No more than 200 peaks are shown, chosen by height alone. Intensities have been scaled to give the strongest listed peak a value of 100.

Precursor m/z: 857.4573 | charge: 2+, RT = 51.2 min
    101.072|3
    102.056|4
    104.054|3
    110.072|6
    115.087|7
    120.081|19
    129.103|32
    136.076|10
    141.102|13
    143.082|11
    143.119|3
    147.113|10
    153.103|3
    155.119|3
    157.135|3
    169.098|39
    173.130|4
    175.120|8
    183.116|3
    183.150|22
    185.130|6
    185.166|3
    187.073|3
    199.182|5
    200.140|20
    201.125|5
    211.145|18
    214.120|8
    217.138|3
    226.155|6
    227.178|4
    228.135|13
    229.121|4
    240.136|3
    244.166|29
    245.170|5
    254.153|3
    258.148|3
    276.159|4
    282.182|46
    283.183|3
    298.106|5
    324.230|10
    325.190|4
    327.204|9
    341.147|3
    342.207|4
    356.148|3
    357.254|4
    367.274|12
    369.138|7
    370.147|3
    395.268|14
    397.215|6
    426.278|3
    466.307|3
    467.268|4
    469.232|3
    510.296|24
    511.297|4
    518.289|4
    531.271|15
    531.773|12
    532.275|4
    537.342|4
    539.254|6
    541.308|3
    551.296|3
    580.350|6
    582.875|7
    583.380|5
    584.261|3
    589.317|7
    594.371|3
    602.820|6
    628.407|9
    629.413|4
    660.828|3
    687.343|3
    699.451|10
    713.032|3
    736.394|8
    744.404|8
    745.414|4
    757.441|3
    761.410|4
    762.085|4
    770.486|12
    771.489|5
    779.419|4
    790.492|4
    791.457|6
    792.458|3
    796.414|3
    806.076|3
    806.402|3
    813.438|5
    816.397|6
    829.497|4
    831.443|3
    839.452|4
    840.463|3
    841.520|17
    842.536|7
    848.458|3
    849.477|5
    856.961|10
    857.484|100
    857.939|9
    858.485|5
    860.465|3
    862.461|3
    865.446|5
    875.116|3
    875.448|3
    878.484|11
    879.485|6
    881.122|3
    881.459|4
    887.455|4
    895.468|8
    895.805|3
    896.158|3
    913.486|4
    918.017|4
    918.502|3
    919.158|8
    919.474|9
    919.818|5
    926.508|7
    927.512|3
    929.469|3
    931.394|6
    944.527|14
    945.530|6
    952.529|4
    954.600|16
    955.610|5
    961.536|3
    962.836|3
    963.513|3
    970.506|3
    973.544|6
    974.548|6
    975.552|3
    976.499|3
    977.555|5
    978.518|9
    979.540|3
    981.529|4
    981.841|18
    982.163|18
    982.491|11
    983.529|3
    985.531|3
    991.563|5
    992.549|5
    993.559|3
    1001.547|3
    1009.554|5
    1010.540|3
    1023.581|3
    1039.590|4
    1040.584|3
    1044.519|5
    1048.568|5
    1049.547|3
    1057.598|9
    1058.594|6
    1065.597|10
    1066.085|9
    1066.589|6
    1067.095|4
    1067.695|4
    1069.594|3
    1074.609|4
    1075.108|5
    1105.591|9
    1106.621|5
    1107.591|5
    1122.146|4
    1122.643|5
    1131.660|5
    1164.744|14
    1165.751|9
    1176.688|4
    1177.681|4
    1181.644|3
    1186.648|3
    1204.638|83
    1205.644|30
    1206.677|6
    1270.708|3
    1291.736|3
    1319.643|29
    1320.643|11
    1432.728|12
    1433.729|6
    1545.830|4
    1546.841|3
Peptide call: PALIDPEEIFAEIEK
Probability correct: 0.99
Elemental formula: C79H124N16O26
Error: +7.5 ppm
Backbone bonds with an ion: 11 of 14
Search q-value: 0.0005
Species: Nitratidesulfovibrio vulgaris
Termini: one end was not made by the enzyme
Order not shown by the fragments: P1-A2, P6-E7, E12-I13
Fragment assignments: Imm-E at 102.056; Imm-F at 120.081; y1-18 at 129.103; a2 at 141.102; y1 at 147.113; b2 at 169.098; y2-18 at 258.148; y2 at 276.159; b3 at 282.182; b3 isotope at 283.183; LID internal at 342.207; PEE internal at 356.148; a4 at 367.274; b4 at 395.268; PEEI internal at 469.232; b5 at 510.296; b5 isotope at 511.297; y4 at 518.289; y5 at 589.317; y10^2 at 602.820; PEEIFA internal at 687.343; b7 at 736.394; precursor-18^2 at 848.458; y7 at 849.477; b8 at 865.446; b9 at 978.518; b10-18 at 1107.591; y10 at 1204.638; y10 isotope at 1205.644; y11 at 1319.643; y11 isotope at 1320.643; y12 at 1432.728; y12 isotope at 1433.729; y13 at 1545.830; y13 isotope at 1546.841

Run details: The study's record names Nitratidesulfovibrio vulgaris str. Hildenborough and Methanococcus maripaludis S2. Sample conditions: material: whole cells; medium: CCMA medium, anaerobic, 37 °C; time: stationary phase. The protein sample was treated with trypsin for digestion. Which instrument and fragmentation? Orbitrap Exploris 480 and HCD.